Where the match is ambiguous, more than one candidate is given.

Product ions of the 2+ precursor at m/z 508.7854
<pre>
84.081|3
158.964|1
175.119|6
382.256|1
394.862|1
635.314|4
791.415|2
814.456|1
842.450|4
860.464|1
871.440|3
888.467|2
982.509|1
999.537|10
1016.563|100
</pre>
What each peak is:
* 175.119 = y1
* 635.314 = y5
* 791.415 = y6
* 888.467 = y7
* 382.256 = b3
* 842.450 = b7
* 871.440 = y7-NH3
* 814.456 = a7
* 1016.563 = parent
* 84.081 = K-NH3 immonium
Ranking: {"KPRPYAER": "99%"}
Calculated monoisotopic mass: 1015.5563 Da
Precursor error: -0.1 ppm
Backbone bonds with an ion: 4 of 7
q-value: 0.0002

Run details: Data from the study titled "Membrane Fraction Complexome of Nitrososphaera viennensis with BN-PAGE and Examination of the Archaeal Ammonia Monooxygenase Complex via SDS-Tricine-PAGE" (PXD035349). The biological material was derived from Nitrososphaera viennensis EN76. Membrane fractions were isolated by ultracentrifugation, solubilised with DDM and separated by 3-12% BN-PAGE or 15% SDS-Tricine-PAGE. Gel bands were reduced, alkylated and digested with trypsin, chymotrypsin or GluC, then desalted on C18 StageTips. Analysis by nanoLC-MS/MS on a Q Exactive HF-X with HCD. Sample conditions: strain: EN76; material: membrane fraction; medium: freshwater medium with ammonium chloride and pyruvate; setting: continuous bioreactor culture; extract: n-dodecyl-beta-D-maltoside solubilised membrane proteins, gel bands. The digestion used trypsin. Multiply charged fragments may be listed at their singly charged m/z, since the data were charge-deconvoluted.